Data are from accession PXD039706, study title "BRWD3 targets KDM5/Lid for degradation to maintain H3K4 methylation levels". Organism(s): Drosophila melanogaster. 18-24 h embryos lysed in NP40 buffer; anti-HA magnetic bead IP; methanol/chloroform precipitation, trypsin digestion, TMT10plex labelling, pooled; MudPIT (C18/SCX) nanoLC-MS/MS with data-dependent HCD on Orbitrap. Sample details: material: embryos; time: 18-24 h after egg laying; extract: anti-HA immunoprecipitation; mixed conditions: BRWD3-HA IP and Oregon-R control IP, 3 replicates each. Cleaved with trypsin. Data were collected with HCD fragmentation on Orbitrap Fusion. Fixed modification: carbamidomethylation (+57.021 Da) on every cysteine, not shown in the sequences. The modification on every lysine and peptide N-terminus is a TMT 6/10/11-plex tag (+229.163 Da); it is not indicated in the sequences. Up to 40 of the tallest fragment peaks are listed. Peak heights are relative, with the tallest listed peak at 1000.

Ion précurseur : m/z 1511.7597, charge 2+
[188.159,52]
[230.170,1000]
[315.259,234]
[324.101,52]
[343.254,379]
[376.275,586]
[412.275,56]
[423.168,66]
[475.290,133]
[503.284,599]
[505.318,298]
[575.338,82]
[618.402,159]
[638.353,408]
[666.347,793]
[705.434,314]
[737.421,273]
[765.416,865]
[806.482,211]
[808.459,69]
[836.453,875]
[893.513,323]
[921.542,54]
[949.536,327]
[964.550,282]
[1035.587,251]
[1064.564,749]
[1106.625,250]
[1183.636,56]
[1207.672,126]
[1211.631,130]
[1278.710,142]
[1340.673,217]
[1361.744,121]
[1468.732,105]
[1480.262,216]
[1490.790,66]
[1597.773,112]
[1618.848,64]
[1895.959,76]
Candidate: LCYVALDFEQEM[+15.9949]ATAAASTSLEK (confidence 99%)
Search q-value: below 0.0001; Neutral mass: 3021.505 Da
Ion assignments: whole tag 230.170; a1 315.259; internal CY 324.101; b1 343.254; y1 376.275; internal CYV 423.168; a2 475.290; b2 503.284; y2 505.318; y3 618.402; a3 638.353; b3 666.347; y4 705.434; a4 737.421; b4 765.416; y5 806.482; a5 808.459; b5 836.453; y6 893.513; a6 921.542; b6 949.536; y7 964.550; y8 1035.587; b7 1064.564; y9 1106.625; a8 1183.636; y10 1207.672; b8 1211.631; y11 1278.710; b9 1340.673; y12-CH4SO 1361.744; b10 1468.732; y13-CH4SO 1490.790; b11 1597.773; y14-CH4SO 1618.848